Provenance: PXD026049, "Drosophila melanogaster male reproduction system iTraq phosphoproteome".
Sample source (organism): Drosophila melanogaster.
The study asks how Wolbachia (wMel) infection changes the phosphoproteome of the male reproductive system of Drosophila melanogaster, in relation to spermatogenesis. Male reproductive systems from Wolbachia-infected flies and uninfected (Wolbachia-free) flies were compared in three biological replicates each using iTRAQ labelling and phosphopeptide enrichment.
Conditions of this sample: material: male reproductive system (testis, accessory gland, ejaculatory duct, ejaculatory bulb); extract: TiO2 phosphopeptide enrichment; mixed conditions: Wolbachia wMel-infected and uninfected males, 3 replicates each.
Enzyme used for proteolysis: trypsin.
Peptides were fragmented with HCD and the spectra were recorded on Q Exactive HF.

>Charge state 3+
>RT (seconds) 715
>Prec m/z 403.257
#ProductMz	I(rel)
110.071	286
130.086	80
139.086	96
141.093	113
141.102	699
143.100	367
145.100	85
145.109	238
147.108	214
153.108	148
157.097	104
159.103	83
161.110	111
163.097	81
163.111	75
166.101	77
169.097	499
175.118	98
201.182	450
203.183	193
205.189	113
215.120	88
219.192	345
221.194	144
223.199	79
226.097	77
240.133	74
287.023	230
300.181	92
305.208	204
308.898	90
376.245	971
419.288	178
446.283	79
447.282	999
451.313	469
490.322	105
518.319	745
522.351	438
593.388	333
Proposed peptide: [iTRAQ8plex]-AAAPAAK[iTRAQ8plex] - 99%
PTMs: an iTRAQ 8-plex tag on the N-terminus and an iTRAQ 8-plex tag on K7 | Calculated mass: 1206.7546 Da | Share of listed intensity explained: 57% | Precursor neutral mass: 1206.749 Da
Explained peaks: 447.28 -> b(2) | 376.25 -> b(1) | 518.32 -> b(3) | 141.10 -> int. AP-CO | 169.10 -> int. AP | 451.31 -> y(1) | 522.35 -> y(2) | 593.39 -> y(3) | 305.21 -> tag ion | 419.29 -> a(2) | 490.32 -> a(3) | 240.13 -> int. AAP